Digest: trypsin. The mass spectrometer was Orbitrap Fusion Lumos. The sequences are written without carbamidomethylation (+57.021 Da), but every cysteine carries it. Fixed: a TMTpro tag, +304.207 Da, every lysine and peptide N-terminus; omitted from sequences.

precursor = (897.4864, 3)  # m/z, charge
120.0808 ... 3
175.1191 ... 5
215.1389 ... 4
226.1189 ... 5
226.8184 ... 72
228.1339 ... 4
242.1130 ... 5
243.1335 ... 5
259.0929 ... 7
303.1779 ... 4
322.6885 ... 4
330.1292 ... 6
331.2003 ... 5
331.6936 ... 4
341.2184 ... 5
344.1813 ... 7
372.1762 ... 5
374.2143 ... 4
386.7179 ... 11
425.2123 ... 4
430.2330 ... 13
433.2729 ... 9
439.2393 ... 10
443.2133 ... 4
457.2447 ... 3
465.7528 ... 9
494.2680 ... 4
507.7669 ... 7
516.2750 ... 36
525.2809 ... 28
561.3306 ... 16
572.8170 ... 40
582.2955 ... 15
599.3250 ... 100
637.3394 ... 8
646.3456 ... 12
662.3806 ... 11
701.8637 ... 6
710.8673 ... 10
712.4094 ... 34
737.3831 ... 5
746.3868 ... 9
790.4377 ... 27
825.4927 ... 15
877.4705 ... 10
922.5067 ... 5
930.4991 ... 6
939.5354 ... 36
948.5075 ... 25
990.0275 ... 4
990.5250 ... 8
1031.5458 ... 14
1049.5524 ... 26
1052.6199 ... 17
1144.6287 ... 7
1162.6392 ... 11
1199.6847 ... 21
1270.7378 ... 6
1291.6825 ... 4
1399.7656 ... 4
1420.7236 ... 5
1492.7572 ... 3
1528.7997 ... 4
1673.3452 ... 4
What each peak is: 175.1191 = y1 | 303.1779 = y2 | 374.2143 = y3 | 599.3250 = y5 | 712.4094 = y6 | 825.4927 = y7 | 939.5354 = y8 | 1052.6199 = y9 | 1199.6847 = y10 | 1399.7656 = y12 | 1528.7997 = y13 | 433.2729 = b1 | 561.3306 = b2 | 662.3806 = b3 | 790.4377 = b4 | 877.4705 = b5 | 948.5075 = b6 | 1049.5524 = b7 | 1162.6392 = b8 | 1291.6825 = b9 | 1420.7236 = b10 | 582.2955 = y5-NH3 | 922.5067 = y8-NH3 | 930.4991 = b6-H2O | 1031.5458 = b7-H2O | 1144.6287 = b8-H2O | 215.1389 = internal-TL | 226.1189 = internal-PQ | 228.1339 = internal-IN | 243.1335 = internal-LE | 259.0929 = internal-EE | 330.1292 = internal-EEA | 341.2184 = internal-INL | 344.1813 = internal-TLE | 372.1762 = internal-LEE | 425.2123 = internal-PQAQ | 443.2133 = internal-LEEA | 120.0808 = immonium F
Proposed sequence: QQTQSATLEEAFINLLPQAQR
Posterior probability: 99%
Modified residues: only the fixed ones; Molecular formula: C111[13C]7H193N31[15N]2O38; Theoretical neutral mass: 2689.4360 Da; Intensity explained: 60%; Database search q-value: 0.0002; Observed mass: 2689.437 Da